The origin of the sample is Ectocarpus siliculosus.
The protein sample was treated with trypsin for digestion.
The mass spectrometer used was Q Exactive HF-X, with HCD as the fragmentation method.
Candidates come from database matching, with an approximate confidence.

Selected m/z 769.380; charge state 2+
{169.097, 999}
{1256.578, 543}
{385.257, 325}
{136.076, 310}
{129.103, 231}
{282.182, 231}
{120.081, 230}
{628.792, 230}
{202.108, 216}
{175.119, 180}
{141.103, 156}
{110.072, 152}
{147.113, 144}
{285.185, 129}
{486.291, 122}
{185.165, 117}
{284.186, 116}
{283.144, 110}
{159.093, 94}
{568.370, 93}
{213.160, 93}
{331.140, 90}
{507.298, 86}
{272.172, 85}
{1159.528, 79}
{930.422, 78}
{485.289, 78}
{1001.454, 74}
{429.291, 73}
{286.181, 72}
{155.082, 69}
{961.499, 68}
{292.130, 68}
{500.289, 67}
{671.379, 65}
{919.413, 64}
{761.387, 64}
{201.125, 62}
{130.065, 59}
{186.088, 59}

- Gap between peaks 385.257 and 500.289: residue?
  The step is 115.032; aspartate (D) has residue mass 115.027 and matches it.

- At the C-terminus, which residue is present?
  Arginine (R).

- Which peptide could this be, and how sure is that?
  PAIPGTAAEDDDPLR
How sure: 99%

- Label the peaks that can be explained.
  141.103 a2, 155.082 int. PG, 169.097 b2, 175.119 y1, 282.182 b3, 385.257 y3, 500.289 y4, 628.792 y12 2+, 930.422 y8, 1001.454 y9, 1159.528 y11, 1256.578 y12

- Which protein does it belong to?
  PI31 proteasome regulator N-terminal domain-containing protein (Esi_0051_0122, D7G3L0), residues 206 to 220.